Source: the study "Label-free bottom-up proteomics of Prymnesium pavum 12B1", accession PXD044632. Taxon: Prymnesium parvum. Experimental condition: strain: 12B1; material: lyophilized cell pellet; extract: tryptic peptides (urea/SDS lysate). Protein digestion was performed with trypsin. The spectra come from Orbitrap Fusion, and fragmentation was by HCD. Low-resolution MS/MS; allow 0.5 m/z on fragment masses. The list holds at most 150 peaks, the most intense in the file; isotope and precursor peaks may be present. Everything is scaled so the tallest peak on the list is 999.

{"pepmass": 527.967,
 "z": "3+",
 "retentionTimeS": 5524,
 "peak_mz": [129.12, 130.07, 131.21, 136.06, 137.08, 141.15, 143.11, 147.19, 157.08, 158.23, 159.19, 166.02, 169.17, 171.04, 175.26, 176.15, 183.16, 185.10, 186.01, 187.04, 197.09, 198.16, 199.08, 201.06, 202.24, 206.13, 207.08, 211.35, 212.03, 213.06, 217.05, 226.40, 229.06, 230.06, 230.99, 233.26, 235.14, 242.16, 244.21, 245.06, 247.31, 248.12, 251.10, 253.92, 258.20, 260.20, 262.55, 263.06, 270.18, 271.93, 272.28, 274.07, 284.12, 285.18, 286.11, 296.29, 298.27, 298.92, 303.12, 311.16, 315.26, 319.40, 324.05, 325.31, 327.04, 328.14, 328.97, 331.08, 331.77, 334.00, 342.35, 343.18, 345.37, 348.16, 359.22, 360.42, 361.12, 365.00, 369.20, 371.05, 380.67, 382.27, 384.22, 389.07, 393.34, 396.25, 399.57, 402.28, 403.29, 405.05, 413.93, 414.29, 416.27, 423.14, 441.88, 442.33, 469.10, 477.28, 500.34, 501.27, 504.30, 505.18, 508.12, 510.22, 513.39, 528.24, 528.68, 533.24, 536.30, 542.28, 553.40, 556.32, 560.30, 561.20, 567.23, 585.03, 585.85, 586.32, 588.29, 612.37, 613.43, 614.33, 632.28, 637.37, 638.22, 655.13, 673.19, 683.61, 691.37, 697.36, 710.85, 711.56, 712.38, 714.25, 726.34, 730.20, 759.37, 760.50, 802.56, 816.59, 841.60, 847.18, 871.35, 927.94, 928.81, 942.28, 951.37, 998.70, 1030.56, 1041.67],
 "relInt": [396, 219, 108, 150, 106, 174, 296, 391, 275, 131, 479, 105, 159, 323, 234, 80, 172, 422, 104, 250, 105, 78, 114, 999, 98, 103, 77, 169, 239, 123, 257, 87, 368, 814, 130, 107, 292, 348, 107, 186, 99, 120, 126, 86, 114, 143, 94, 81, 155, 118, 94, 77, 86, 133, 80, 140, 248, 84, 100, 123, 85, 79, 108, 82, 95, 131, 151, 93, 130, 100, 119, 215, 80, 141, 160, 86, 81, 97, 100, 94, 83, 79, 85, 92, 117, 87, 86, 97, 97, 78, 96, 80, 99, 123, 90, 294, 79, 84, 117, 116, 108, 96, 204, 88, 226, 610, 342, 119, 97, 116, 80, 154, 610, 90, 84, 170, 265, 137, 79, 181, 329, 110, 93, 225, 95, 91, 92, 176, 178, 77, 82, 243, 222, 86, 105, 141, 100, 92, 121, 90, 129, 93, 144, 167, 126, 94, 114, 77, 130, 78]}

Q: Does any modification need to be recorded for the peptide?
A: No, none.

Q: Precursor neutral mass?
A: The m/z less the proton mass (1.00728), all multiplied by 3, is 1580.879 Da.

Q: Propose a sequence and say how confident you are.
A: DNLAGLASEVVLRPK 99%

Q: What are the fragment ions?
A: 147.19 y_1; 244.21 y_2; 201.06 y_3 2+; 513.39 y_4; 612.37 y_5; 711.56 y_6; 998.70 y_9; 585.03 y_11 2+; 230.06 b_2; 343.18 b_3; 414.29 b_4; 871.35 b_9; 129.12 y_1-H2O; 382.27 y_3-H2O; 319.40 b_7-H2O 2+

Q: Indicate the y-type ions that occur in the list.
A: y1, y2, y3, y4, y5, y6, y9 and y11.

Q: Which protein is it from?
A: Protein translocase subunit SecA (AB1Y20_022758, A0AB34JJY2), residues 344 to 358.

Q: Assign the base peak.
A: Identity of m/z 201.06: y_3 2+ - the last 3 residues (RPK), charge 2+.